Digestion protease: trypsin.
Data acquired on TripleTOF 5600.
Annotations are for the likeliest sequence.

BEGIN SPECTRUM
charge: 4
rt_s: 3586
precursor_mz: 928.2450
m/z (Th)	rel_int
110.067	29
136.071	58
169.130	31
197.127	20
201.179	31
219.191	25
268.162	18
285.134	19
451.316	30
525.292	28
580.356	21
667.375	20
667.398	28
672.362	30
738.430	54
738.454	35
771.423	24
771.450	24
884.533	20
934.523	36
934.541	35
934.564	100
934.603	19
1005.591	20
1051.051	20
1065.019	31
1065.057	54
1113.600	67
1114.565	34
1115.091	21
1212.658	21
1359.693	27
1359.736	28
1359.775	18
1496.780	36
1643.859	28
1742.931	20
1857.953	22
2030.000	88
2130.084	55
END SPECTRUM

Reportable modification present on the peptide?
Affirmative: an iTRAQ 8-plex tag on the N-terminus and an iTRAQ 8-plex tag on K28.

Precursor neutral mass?
It is 3708.951 Da, since (m/z − 1.00728) × 4 gives that value.

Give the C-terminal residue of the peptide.
Lysine [K].

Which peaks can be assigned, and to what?
451.316 y1
580.356 y2
667.398 y3
738.430 y4
934.541 y6
1005.591 y7
525.292 b2
672.362 b3
771.423 b4
884.533 b5
1113.600 b7
1212.658 b8
1359.736 b9
1496.780 b10
1643.859 b11
1742.931 b12
1857.953 b13
2030.000 b15
1065.019 b16 2+
1114.565 b17 2+
197.127 internal PV
285.134 internal FH

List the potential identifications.
1. [+304.2054]-GYFVLNDVFHFVDDGVVYSNLAPVASEK[+304.2054] (0.99)

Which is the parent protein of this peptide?
G3BP-like protein (Ahy_A06g027802, A0A445CPT4), residues 103 to 130 (other genes whose proteins hold it: 1).

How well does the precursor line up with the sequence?
Since the calculated m/z is 928.2395, the error works out to +5.9 ppm.

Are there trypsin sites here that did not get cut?
Count: 0.